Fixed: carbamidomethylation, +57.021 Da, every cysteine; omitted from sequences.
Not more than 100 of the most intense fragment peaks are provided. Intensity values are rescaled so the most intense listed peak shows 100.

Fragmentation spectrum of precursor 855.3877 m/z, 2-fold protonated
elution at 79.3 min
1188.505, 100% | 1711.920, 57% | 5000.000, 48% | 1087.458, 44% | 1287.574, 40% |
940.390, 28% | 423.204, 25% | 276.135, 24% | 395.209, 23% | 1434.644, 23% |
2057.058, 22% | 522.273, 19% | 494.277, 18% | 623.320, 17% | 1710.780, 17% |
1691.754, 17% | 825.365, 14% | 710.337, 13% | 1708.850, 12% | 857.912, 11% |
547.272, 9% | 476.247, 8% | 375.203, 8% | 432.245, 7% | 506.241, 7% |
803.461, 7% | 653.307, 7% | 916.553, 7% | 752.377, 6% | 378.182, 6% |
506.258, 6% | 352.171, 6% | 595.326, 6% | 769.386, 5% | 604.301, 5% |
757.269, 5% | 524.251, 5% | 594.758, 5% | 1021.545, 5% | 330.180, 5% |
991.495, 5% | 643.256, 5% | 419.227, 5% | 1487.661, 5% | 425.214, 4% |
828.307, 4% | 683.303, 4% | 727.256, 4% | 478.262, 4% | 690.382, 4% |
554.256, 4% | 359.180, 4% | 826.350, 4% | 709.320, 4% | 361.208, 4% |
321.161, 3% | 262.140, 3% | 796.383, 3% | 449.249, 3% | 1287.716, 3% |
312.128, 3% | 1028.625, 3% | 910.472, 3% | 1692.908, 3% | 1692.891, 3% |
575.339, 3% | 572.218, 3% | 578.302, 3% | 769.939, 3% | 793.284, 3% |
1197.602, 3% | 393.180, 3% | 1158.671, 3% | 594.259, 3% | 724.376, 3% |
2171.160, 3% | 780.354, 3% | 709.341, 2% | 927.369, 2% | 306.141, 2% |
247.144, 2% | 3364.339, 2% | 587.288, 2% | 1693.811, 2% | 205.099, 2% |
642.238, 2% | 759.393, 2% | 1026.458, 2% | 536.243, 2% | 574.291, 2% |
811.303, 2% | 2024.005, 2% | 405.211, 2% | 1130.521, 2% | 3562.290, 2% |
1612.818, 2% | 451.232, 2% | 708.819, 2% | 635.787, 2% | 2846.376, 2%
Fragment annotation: 262.140 (y2), 361.208 (y3), 432.245 (y4), 547.272 (y5), 710.337 (y6), 825.365 (y7), 940.390 (y8), 1087.458 (y9), 1188.505 (y10), 594.758 (y10 2+), 1287.574 (y11), 1434.644 (y12), 205.099 (b2), 276.135 (b3), 423.204 (b4), 522.273 (b5), 623.320 (b6), 708.819 (y12-H2O 2+), 1487.661 (y13-H2O), 752.377 (b7-H2O), 395.209 (a4), 494.277 (a5), 595.326 (a6), 247.144 (internal FV), 419.227 (internal AFVT)
Call: GFAFVTFDDYDAVDK 99%
PTMs: none; Chemical formula: C80H108N16O26; Bond coverage: 12 of 14; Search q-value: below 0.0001; Measured neutral mass: 1708.761 Da

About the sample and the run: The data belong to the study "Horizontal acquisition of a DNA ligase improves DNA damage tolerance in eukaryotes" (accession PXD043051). Sample organism: Adineta vaga. Recorded for this sample: material: whole animal soluble protein extract. The digestion used trypsin. Spectra were acquired on timsTOF Pro.